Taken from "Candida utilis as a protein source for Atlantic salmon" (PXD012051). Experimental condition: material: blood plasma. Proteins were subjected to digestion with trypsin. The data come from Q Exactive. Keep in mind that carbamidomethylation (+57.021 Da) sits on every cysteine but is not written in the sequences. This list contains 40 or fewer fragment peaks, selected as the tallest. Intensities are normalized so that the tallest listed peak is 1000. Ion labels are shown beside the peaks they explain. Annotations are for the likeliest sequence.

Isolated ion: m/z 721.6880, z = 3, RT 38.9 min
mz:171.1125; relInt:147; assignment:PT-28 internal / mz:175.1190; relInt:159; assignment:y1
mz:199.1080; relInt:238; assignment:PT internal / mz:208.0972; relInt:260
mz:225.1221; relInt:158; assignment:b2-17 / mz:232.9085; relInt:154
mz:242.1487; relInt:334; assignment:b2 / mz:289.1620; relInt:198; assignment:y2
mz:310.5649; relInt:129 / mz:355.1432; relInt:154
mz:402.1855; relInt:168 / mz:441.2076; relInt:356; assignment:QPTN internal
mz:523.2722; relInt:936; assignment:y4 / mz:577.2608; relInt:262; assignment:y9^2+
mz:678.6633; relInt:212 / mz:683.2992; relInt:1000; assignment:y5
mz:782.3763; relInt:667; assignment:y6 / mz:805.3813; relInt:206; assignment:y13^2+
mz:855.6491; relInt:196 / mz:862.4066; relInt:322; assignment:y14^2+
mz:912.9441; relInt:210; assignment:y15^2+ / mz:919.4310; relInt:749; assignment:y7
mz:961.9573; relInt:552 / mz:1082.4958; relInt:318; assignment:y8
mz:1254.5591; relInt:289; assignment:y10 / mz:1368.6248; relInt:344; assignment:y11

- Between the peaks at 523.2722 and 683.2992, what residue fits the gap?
  The residue mass of cysteine (C) with carbamidomethylation is 160.0306, which matches the gap of 160.0270.

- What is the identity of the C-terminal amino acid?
  Arginine (R)

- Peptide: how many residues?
  Its length is 18 residues.

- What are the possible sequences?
  LQPTNQINTAYHVCPHNR, 99%

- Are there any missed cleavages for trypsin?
  There are none.

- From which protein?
  Vitamin K-dependent protein Z (LOC106574654, A0A1S3MTM4), residues 220 to 237.